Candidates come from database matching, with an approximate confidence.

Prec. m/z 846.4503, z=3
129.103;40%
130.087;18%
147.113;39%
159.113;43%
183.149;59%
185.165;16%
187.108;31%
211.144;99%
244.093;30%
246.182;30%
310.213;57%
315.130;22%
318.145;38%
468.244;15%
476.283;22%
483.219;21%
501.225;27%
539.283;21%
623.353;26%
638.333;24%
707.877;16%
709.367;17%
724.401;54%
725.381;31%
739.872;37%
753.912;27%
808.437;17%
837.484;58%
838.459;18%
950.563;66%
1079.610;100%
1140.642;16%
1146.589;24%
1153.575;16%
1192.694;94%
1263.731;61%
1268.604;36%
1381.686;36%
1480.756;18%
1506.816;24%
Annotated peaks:
129.10 → y1-H2O
130.09 → y1-NH3
147.11 → y1
246.18 → y2
638.33 → b6
709.37 → b7
808.44 → b8
1140.64 → y10
1146.59 → b21^2
Possible identities:
1. SGKDHLAVFEEALENVRPAVEVK, 90%
Elemental formula: C112H181N31O36; Theoretical neutral mass: 2536.3286 Da; Error: +0.2 ppm; Matched intensity: 16%; Bonds covered: 6 of 22; Species: Vibrio cholerae; Precursor neutral mass: 2536.329 Da; Residues the ladder does not order: S1-L6, F9-L13, E14-E21
Likely also present: SVDQALELLTFSNKK/2 at m/z 846.96, with b2 187.11, y4 476.28, y5 623.35, y6 724.40, y7 837.48, y9 1079.61, y10 1192.69, y11 1263.73, y13 1506.82

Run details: This sample is of Vibrio cholerae O1 biovar El Tor str. N16961 origin. Recorded for this sample: strain: N16961; material: membrane fraction; fraction: gel band 10. The peptides result from digestion with trypsin. The instrument used was Orbitrap Fusion Lumos.